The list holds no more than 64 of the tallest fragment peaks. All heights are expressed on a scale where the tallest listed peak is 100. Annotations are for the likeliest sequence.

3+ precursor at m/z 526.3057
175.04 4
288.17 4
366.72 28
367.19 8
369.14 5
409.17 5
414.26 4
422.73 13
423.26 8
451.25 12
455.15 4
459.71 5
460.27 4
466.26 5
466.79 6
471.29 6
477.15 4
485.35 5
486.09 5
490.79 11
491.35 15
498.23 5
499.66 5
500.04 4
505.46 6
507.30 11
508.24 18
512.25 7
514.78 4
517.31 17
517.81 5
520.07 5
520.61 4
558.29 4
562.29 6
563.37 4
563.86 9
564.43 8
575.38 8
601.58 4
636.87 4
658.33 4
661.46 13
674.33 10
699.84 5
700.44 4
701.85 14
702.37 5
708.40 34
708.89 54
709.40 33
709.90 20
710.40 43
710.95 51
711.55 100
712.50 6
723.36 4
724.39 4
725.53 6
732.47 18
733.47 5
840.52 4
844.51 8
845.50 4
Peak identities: 366.72 b4++ | 508.24 y9++ | 732.47 b4+ | 491.35 b1+ | 701.85 b10++ | 661.46 b3+ | 423.26 y7++ | 575.38 y4+ | 562.29 b2+ | 733.47 b4+ isotope | 175.04 y1+
Potential peptides:
1. (tmtpro)-WAVAQAAPFRR: 0.90
Explained intensity: 18% | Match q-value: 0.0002 | Source protein: Putative secreted protein (KY5_0172, A0A291Q0G6) | Protein positions: 152-162 | Taxon: Streptomyces formicae | Order not shown by the fragments: Q5-A7, P8-R10

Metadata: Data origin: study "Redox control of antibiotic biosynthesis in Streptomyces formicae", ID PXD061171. Sample from Streptomyces formicae. Conditions of this sample: material: whole-cell biomass; medium: SFM agar; time: 5 days growth. Proteolytic enzyme: trypsin. Acquisition details: instrument Orbitrap Eclipse, fragmentation CID. Fragment masses are of low resolution, good to about 0.5 m/z.